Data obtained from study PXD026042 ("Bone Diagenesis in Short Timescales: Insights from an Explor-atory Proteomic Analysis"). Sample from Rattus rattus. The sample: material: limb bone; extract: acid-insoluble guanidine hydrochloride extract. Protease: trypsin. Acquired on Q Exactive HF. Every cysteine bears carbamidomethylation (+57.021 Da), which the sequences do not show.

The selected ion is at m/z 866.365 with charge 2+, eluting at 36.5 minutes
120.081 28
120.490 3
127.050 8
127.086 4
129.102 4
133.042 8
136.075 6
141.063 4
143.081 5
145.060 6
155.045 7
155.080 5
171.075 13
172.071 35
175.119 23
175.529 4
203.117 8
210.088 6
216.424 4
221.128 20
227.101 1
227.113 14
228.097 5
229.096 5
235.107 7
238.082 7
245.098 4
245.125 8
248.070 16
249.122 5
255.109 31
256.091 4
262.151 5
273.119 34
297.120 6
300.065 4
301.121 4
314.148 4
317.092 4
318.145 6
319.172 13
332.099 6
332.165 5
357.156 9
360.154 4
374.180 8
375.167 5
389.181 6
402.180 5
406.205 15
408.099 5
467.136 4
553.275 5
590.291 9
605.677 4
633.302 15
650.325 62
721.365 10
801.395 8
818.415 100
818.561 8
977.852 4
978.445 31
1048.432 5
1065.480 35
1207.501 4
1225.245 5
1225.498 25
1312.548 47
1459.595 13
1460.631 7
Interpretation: GNTFSCSCPAPFSGSR (firm)
Modifications: only the fixed ones; Elemental formula: C71H106N22O25S2; Matched intensity: 75%; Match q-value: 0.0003; Protein match: Factor VII-activating protease (Habp2, Q6L711); Residues: 90-105
What each peak is: y1 at 175.12; y2 at 262.15; y3 at 319.17; y4 at 406.21; y5 at 553.28; y6 at 650.33; y7 at 721.37; y8 at 818.42; y9 at 978.45; y10 at 1065.48; y11 at 1225.50; y12 at 1312.55; y13 at 1459.60; b2 at 172.07; b3 at 273.12; y4-NH3 at 389.18; y6-NH3 at 633.30; y8-NH3 at 801.40; y11-H2O at 1207.50; b2-NH3 at 155.05; b3-H2O at 255.11; b3-NH3 at 256.09; b4-H2O at 402.18; a3 at 245.13; int. SG-H2O at 127.05; int. SG at 145.06; int. TF-CO at 221.13; int. FS at 235.11; int. SC at 248.07; int. TF at 249.12; int. CSC at 408.10; imm F at 120.08; imm C(cam) at 133.04